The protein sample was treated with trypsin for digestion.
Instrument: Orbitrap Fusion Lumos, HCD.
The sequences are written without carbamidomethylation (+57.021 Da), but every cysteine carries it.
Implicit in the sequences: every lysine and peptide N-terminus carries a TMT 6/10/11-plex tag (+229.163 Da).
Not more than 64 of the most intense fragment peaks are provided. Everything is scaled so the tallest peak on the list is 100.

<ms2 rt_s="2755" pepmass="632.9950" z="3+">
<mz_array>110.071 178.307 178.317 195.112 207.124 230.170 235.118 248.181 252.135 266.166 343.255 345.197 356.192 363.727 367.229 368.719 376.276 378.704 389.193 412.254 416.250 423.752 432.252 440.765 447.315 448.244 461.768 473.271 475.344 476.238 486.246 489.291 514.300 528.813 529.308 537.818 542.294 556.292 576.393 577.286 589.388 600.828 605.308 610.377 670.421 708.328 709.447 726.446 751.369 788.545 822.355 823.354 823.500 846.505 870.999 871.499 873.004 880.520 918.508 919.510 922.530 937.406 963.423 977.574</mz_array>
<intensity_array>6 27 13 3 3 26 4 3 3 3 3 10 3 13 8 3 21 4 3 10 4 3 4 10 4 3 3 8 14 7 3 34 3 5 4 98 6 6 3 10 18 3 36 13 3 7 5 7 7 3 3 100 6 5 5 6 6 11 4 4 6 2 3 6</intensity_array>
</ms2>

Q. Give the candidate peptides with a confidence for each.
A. DMTMDPPGPHNVK
Est. probability: 0.99

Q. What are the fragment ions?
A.
immonium H	110.071
internal PP	195.112
internal PH-CO	207.124
whole tag	230.170
internal PH	235.118
internal PPG	252.135
b1	345.197
y4++	363.727
y1	376.276
internal PGPH	389.193
y5++	412.254
y6-NH3++	432.252
y6++	440.765
a2	448.244
y2	475.344
b2	476.238
internal PPGPH	486.246
y7++	489.291
y8-NH3++	529.308
y8++	537.818
b3	577.286
y3	589.388
b4	708.328
y4	726.446
b5	823.354
y5	823.500
y6	880.520
y7	977.574

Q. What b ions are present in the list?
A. b1, b2, b3, b4 and b5.

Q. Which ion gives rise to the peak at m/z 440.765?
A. The peak at m/z 440.765 is the ion y6++, which here means the last 6 residues (GPHNVK), charge 2+.

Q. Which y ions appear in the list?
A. y1, y2, y3, y4, y5, y6, y7 and y8.

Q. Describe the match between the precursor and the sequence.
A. The mass error is -0.4 ppm, as the calculated m/z is 632.9953.